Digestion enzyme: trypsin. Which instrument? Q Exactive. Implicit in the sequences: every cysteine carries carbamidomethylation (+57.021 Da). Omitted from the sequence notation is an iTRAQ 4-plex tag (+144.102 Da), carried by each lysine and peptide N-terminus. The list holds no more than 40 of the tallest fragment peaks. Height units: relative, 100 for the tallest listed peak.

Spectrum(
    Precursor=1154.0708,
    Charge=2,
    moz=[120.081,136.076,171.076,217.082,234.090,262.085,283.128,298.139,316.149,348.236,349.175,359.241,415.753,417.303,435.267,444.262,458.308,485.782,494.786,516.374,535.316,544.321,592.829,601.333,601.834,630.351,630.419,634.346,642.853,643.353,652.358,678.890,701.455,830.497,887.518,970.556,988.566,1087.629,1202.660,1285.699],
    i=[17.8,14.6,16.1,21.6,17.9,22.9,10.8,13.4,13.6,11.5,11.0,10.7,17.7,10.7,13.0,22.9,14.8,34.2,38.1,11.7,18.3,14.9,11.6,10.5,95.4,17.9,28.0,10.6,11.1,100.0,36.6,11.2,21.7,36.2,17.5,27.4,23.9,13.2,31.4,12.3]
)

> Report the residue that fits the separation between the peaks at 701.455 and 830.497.
They sit 129.042 apart, and that matches glutamate (E) (residue mass 129.043).

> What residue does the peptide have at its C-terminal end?
Tyrosine, Y.

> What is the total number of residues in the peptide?
It has 18 residues.

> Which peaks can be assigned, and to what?
mz,ion
120.081,immonium F
136.076,immonium Y
217.082,internal DT
234.090,internal CT-28
262.085,internal CT
283.128,y2
298.139,internal TVD-18
316.149,internal TVD
417.303,b1
516.374,b2
592.829,b9-18^2+
601.834,b9^2+
630.419,b3
643.353,b10-18^2+
652.358,b10^2+
701.455,b4
830.497,b5
887.518,b6
970.556,b7-18
988.566,b7
1087.629,b8
1202.660,b9
1285.699,b10-18

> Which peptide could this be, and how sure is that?
KVNAEGTVDTVFSEVCTY - 99%

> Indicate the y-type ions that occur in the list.
y2.

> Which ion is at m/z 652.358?
The ion at m/z 652.358 is b10^2+, corresponding to the first 10 residues (KVNAEGTVDT), charge 2+.